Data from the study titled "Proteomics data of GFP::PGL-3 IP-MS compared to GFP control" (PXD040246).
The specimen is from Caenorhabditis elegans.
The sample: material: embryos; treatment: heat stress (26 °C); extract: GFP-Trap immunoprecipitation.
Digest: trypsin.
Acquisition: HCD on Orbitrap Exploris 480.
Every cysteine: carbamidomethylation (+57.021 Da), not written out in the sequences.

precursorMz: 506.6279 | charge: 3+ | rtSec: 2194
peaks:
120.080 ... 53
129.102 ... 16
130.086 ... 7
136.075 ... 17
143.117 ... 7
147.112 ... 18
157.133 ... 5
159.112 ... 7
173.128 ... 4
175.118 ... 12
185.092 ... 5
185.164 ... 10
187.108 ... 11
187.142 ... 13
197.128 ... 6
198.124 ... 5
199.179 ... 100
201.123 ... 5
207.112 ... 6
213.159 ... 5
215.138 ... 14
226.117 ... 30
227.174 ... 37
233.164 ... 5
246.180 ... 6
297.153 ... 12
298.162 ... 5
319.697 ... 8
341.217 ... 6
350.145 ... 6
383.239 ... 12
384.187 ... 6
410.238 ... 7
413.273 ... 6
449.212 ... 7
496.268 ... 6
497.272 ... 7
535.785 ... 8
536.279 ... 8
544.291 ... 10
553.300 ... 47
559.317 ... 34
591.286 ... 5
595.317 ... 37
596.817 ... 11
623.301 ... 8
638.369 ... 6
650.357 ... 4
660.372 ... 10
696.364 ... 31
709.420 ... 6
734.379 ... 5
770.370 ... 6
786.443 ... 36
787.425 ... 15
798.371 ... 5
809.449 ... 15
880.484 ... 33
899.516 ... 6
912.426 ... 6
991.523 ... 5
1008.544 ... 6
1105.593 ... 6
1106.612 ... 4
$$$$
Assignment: IIVSPQALTPDHVK
Estimated confidence: confident, 99%
Precursor mass error: +0.4 ppm
Cleavages seen: 11 of 13
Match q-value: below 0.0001
Organism: Caenorhabditis elegans
Stretches of unproven order: P10-D11
Labelled peaks:
y1-H2O 129.102
y1-NH3 130.086
y1 147.112
int. VS-CO 159.112
int. SP 185.092
int. IV-CO 185.164
int. VS 187.108
int. LT-CO 187.142
int. LT-H2O 197.128
int. PQ-CO 198.124
a2 199.179
int. IV 213.159
int. LT 215.138
int. PQ 226.117
b2 227.174
y2 246.180
int. PQA 297.153
y5²⁺ 298.162
int. PDH 350.145
y3 383.239
int. SPQA 384.187
int. PQAL 410.238
b4 413.273
int. PDHV 449.212
y10-H2O²⁺ 544.291
y10²⁺ 553.300
y5 595.317
y11²⁺ 596.817
y6 696.364
b7 709.420
y7 809.449
y8 880.484
y9-NH3 991.523
y9 1008.544
y10 1105.593